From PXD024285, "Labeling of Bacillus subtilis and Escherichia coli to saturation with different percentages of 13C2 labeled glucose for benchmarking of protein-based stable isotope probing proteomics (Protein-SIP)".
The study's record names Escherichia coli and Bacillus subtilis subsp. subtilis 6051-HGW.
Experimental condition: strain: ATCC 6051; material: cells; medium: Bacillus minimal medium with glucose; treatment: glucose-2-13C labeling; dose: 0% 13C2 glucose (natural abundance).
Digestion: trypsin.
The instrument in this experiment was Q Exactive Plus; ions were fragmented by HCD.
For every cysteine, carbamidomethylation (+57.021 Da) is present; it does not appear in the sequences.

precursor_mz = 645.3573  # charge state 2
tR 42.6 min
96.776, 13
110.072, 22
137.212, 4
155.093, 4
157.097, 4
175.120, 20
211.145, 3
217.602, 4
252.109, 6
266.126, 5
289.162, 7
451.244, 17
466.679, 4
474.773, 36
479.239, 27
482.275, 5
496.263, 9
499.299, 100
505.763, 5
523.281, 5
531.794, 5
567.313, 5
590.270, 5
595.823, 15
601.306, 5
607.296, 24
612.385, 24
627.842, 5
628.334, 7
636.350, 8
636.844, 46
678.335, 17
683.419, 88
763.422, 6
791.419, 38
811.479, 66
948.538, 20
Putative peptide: VGANHQALPINR
Estimated confidence: 99%
Mods: none; Molecular formula: C55H92N20O16; Monoisotopic mass: 1288.7000 Da; Precursor mass error: +0.0 ppm; Intensity explained: 91%; Protein: Vegetative catalase (katA, P26901); Precursor neutral mass: 1288.700 Da; Residues the ladder does not order: P9-I10
Peak labels: {"y1 +R": 175.120, "y2 +N": 289.162, "y4 +PI": 499.299, "y5 +L": 612.385, "y6 +A": 683.419, "y7 +Q": 811.479, "y8 +H": 948.538, "y8 2+": 474.773, "y9 2+ +N": 531.794, "y10 2+ +A": 567.313, "y11 2+ +G": 595.823, "b2 +VG": 157.097, "b5 +ANH": 479.239, "b6 +Q": 607.296, "b7 +A": 678.335, "b8 +L": 791.419, "y4-NH3": 482.275, "y9-NH3 2+": 523.281, "b6-NH3": 590.270, "a5": 451.244, "a8": 763.422, "precursor-H2O 2+": 636.350, "precursor-NH3 2+": 636.844, "int. LP": 211.145, "int. NH": 252.109, "int. HQ": 266.126, "H immonium": 110.072}